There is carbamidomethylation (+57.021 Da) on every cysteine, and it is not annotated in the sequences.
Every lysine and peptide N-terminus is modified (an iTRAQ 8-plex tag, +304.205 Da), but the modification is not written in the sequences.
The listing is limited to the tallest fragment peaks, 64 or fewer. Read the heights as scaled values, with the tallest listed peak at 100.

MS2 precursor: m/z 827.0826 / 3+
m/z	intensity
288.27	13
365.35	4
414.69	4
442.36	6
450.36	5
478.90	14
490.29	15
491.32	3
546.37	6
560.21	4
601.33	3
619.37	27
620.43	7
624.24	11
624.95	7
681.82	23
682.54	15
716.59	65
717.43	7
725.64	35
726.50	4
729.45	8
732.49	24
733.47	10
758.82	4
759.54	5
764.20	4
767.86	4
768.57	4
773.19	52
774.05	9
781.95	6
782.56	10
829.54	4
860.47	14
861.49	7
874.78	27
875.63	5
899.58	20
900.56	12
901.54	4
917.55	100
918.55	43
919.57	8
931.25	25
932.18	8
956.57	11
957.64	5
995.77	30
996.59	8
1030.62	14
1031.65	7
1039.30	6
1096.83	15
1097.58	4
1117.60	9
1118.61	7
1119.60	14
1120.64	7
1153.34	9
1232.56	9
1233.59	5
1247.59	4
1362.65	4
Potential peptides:
- HSAEVAGYQDSIGQLESDLR (confident)
Modified residues: only the fixed ones
Share of listed intensity explained: 84%
Bond coverage: 17 of 19
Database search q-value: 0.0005
Source protein: Alpha-internexin (Ina, P23565)
Observed mass: 2478.226 Da
Residues the ladder does not order: S2-E4
What each peak is: 917.55 is y8, 716.59 is b11-H2O++, 773.19 is b12-H2O++, 918.55 is y8 M+1, 725.64 is b11++, 995.77 is b16++, 874.78 is b14++, 619.37 is y5, 931.25 is b15++, 732.49 is y6, 681.82 is b10++, 899.58 is b6, 1096.83 is b18++, 490.29 is y4, 478.90 is b7++, 1030.62 is y9, 1119.60 is b8, 860.47 is y7, 288.27 is y2, 900.56 is b6 M+1, 624.24 is b9++, 956.57 is b7, 733.47 is y6 M+1, 1232.56 is y11, 1117.60 is y10, 1153.34 is b19++, 729.45 is b4, 1118.61 is y10 M+1, 620.43 is y5 M+1, 1120.64 is b8 M+1, 861.49 is y7 M+1, 1031.65 is y9 M+1, 442.36 is b1, 1039.30 is b17++, 1233.59 is y11 M+1, 957.64 is b7 M+1, 414.69 is b5++, 365.35 is b4++, 1247.59 is b9, 1362.65 is b10, 601.33 is y5-H2O, 491.32 is y4 M+1

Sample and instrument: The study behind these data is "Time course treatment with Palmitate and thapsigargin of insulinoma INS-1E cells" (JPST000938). Organism of origin: Rattus rattus. Conditions of this sample: material: INS-1E insulinoma cells; strain: INS-1E. Digestion: trypsin. Data were collected with CID fragmentation on LTQ Orbitrap Velos. Fragment tolerance: 0.5 m/z.